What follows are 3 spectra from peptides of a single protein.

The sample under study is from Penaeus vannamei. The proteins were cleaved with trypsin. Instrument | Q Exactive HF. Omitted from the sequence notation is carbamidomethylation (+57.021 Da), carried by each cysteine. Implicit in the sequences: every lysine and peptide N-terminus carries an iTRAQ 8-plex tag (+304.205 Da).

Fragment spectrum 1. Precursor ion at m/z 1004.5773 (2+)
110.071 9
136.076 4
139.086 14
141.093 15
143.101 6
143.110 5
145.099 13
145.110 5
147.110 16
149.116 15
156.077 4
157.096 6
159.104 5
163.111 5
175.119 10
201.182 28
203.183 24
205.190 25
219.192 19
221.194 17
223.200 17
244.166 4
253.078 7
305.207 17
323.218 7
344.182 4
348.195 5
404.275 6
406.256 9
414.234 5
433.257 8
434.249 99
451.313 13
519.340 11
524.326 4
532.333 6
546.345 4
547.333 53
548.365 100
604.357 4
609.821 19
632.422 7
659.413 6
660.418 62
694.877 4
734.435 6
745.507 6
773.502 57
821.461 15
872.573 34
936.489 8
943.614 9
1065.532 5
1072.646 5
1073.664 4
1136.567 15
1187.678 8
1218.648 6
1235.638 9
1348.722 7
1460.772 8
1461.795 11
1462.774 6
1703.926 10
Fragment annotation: 451.31 is y1, 548.37 is y2, 734.44 is y4, 821.46 is y5, 936.49 is y6, 1065.53 is y7, 1136.57 is y8, 1235.64 is y9, 1348.72 is y10, 1461.80 is y11, 434.25 is b1, 547.33 is b2, 660.42 is b3, 773.50 is b4, 872.57 is b5, 943.61 is b6, 1072.65 is b7, 1187.68 is b8, 1460.77 is b11, 406.26 is a1, 519.34 is a2, 632.42 is a3, 745.51 is a4
Proposed peptide: EILLVAEDSGEPK - secure, 99%

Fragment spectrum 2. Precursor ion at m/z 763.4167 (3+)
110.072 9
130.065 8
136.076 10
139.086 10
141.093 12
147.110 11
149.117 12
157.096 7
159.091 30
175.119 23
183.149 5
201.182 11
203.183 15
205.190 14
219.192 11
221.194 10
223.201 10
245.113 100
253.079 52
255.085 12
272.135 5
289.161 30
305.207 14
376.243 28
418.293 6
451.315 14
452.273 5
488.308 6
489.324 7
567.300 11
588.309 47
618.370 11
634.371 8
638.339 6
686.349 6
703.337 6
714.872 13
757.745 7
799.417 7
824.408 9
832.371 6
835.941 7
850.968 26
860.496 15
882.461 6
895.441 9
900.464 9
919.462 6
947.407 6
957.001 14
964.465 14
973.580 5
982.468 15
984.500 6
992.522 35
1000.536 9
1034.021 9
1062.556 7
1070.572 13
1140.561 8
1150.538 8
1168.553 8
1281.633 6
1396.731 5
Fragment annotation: 175.12 is y1, 289.16 is y2, 588.31 is y5, 703.34 is y6, 832.37 is y7, 947.41 is y8, 714.87 is y12 2+, 835.94 is y14 2+, 900.46 is y15 2+, 957.00 is y16 2+, 638.34 is y16 3+, 376.24 is b1, 489.32 is b2, 618.37 is b3, 860.50 is b5, 973.58 is b6, 850.97 is b12 2+, 1000.54 is b15 2+, 272.14 is y2-NH3, 757.75 is p-NH3 3+
Proposed peptide: ALELEILVRDEDIGENR - secure, 99%

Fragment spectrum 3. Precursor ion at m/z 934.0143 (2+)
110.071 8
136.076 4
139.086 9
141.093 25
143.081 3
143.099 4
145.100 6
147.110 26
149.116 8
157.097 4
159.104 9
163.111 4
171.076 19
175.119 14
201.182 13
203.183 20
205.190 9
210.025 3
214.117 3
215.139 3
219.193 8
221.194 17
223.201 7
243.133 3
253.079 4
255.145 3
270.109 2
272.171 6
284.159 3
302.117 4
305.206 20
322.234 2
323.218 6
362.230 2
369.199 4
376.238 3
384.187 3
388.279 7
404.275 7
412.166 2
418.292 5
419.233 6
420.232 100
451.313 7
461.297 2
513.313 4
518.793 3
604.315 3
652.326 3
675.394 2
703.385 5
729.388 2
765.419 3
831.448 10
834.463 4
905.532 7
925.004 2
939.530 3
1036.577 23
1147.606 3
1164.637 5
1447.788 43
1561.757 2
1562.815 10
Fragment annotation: 175.12 is y1, 272.17 is y2, 513.31 is y4, 729.39 is y6, 939.53 is y8, 1036.58 is y9, 518.79 is y9 2+, 1164.64 is y10, 1447.79 is y13, 703.39 is b4, 831.45 is b5, 255.15 is y2-NH3, 1147.61 is y10-NH3, 675.39 is a4, 925.00 is p-H2O 2+, 284.16 is PSV internal, 652.33 is PPISEQ internal
Proposed peptide: DPSVQPPISEQIPR - secure, 99%

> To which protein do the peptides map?
Putative cadherin-23-like (C7M84_004532, A0A3R7QF57).

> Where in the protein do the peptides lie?
EILLVAEDSGEPK (77-89), ALELEILVRDEDIGENR (143-159), DPSVQPPISEQIPR (338-351).

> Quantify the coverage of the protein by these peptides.
Sequence coverage: 44/549 residues, 8%.